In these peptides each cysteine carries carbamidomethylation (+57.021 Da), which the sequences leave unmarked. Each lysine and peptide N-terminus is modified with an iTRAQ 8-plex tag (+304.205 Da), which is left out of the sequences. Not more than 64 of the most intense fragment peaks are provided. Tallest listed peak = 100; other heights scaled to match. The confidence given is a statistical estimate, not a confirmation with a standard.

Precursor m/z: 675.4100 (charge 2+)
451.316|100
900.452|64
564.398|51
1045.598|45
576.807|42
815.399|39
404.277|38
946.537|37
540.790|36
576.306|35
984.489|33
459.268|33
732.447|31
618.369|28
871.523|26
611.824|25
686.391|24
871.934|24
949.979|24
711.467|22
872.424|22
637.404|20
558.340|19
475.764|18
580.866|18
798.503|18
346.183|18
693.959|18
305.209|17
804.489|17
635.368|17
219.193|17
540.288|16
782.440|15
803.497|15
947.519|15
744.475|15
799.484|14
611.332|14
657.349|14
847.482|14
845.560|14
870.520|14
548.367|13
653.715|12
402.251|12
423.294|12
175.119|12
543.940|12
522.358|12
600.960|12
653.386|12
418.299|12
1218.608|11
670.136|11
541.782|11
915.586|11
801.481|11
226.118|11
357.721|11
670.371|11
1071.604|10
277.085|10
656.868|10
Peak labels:
175.119  y1 +R
732.447  y6
847.482  y7 +D
946.537  y8 +V
404.277  b1 +V
618.369  b3 +VD
915.586  b6 +LLA
Possible sequences:
  VVDLLAPYR 0.90
Mods: only the fixed ones | Molecular formula: C56[13C]7H104N15[15N]O16 | Monoisotopic mass: 1348.8021 Da | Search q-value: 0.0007 | Species: Phaeodactylum tricornutum | Stretches of unproven order: L4-A6, P7-Y8

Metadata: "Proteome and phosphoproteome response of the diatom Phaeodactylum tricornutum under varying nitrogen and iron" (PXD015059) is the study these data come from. Taxonomy: Phaeodactylum tricornutum. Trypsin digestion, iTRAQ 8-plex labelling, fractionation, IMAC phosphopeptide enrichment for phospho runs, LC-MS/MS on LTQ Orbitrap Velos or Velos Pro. Experimental condition: material: cells. The digesting enzyme was trypsin. The spectra were recorded on LTQ Orbitrap Velos.